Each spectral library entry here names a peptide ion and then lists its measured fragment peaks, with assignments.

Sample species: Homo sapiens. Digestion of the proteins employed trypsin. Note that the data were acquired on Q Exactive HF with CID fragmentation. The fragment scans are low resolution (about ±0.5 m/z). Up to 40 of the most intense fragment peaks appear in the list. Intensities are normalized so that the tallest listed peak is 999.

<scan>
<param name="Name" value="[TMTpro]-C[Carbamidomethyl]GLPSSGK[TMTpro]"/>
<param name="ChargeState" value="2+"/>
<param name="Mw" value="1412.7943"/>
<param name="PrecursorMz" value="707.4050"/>
<mz>434.28 451.33 465.25 508.36 522.32 595.38 607.36 620.36 634.57 635.38 636.35 663.49 671.60 672.51 674.49 675.43 679.35 682.48 685.51 689.39 690.37 691.48 692.61 698.47 779.43 780.39 835.44 892.62 949.59 963.47 1109.59 1184.73 1252.68 1253.67 1254.72 1255.76 1256.66 1257.70 1258.68 1259.69</mz>
<relInt>81 136 99 68 143 76 225 53 54 776 82 56 66 93 65 176 78 65 83 473 196 59 89 376 999 126 71 53 149 75 65 95 90 314 222 227 405 295 277 107</relInt>
<ion>"y1-NH3" "y1" "b1" "y2" "b2" "y3" "a3" "" "" "b3" "b3 isotope" "" "" "" "" "" "" "y4" "" "" "" "" "" "parent-H2O^2" "y5" "y5 isotope" "" "y6" "y7" "b7" "" "" "" "" "" "" "" "" "" ""</ion>
</scan>
Posterior probability: 99%

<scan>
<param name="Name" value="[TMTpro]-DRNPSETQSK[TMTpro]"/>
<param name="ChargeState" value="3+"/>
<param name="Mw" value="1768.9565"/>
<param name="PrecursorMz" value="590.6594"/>
<mz>288.60 345.77 420.20 451.32 502.41 538.33 552.99 555.55 558.55 572.99 576.26 578.81 581.56 584.85 617.00 660.48 666.45 669.18 669.84 673.38 676.00 733.48 767.48 768.46 769.59 770.97 796.64 797.73 798.64 799.56 805.26 806.16 807.10 807.87 808.49 820.13 821.08 822.19 1003.51 1080.53</mz>
<relInt>36 65 99 68 149 159 40 130 49 46 63 37 57 128 94 42 32 36 35 48 167 36 97 35 32 124 64 90 111 88 429 487 999 527 410 49 65 57 33 41</relInt>
<ion>"b2^2" "b3^2" "b1" "y1" "b6^2" "y2" "b7^2" "" "" "" "b2" "" "" "parent-H2O^3" "b8^2" "b9^2" "y3" "" "" "b3-NH3" "y9^2" "" "y4" "y4 isotope" "" "" "" "" "" "" "" "" "" "" "" "" "" "" "b6" "y7"</ion>
</scan>
Posterior probability: 99%

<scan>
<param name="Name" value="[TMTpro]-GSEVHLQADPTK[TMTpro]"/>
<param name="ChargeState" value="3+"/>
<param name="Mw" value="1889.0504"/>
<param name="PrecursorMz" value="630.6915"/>
<mz>349.31 407.74 408.39 451.35 464.47 511.82 528.52 564.02 565.15 578.31 594.79 595.84 598.98 604.66 609.90 612.58 613.36 617.28 617.98 619.14 621.56 622.40 626.39 649.40 650.43 657.14 677.31 764.37 765.42 814.41 835.48 836.46 867.57 868.64 1091.63 1100.53 1103.56 1104.59 1105.56 1106.51</mz>
<relInt>241 181 69 130 149 411 303 306 54 154 164 80 306 101 101 57 126 60 999 56 779 274 89 647 273 137 95 132 59 74 91 57 67 75 61 84 116 60 78 53</relInt>
<ion>"" "b5^2" "" "y1" "b6^2" "" "b7^2" "b8^2" "" "b3" "" "" "" "" "" "" "" "" "" "" "b9^2" "" "" "y3" "y3 isotope" "y9^2" "b4" "y4" "y4 isotope" "b5" "y5" "y5 isotope" "" "" "" "" "" "" "" ""</ion>
</scan>
Posterior probability: 99%